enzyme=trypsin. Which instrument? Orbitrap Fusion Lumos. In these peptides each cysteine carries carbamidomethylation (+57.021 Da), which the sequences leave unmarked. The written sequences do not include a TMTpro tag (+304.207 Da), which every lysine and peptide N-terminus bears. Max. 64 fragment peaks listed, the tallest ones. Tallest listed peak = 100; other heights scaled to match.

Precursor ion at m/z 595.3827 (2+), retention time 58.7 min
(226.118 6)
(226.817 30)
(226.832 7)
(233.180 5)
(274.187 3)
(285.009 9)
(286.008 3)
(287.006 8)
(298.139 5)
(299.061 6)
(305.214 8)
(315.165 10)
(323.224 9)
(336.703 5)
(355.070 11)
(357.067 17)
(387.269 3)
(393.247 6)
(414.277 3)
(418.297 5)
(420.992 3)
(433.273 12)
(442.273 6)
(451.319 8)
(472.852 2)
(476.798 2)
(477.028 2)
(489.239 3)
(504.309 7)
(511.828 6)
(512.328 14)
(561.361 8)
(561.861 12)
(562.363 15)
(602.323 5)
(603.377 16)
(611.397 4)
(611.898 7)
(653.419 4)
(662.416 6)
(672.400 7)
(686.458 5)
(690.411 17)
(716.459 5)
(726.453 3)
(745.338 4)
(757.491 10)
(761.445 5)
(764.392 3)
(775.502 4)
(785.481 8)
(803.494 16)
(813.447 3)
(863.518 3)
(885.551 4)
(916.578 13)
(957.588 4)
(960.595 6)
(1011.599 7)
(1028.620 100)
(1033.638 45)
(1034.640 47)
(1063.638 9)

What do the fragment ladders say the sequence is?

The precursor m/z of 595.3827 at charge 2+ translates to a neutral mass of 1188.751 Da.

From a start of water plus a proton (19.018), the y ions read from the C-terminal end:
y2 274.187: +255.169 = a gap consistent with R + V
y3 387.269: +113.082 = L/I
y? 686.458: +299.189 = residues not identified by this step
y? 757.491: +71.033 = A
From the final y ion to the whole peptide (MH+): 432.27 = Q with the terminal +304.21

Take a proton (1.007) as the start and read the b series from the N-terminus:
b1 433.273: +432.266 = Q with the terminal +304.21
b2 504.309: +71.036 = A
b3 603.377: +99.068 = V
b4 690.411: +87.034 = S
b5 803.494: +113.083 = L/I
b6 916.578: +113.084 = L/I
Going from the last b ion to the whole peptide (MH+ minus water): 255.17 = a gap consistent with R + V

From these steps alone: QAVSLL[255.169 Da]. Leu and Ile weigh the same, so both are written L.

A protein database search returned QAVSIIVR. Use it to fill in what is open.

255.169 Da is VR, whose residues add up to 255.170.
Peptide mass: 1188.751 Da (calculated).

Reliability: firm, 99%
Marked peaks: 274.187 y_2; 305.214 intact tag; 387.269 y_3; 433.273 b_1; 504.309 b_2; 603.377 b_3; 662.416 a_4; 672.400 b_4-18; 686.458 y_6; 690.411 b_4; 757.491 y_7; 775.502 a_5; 785.481 b_5-18; 803.494 b_5; 916.578 b_6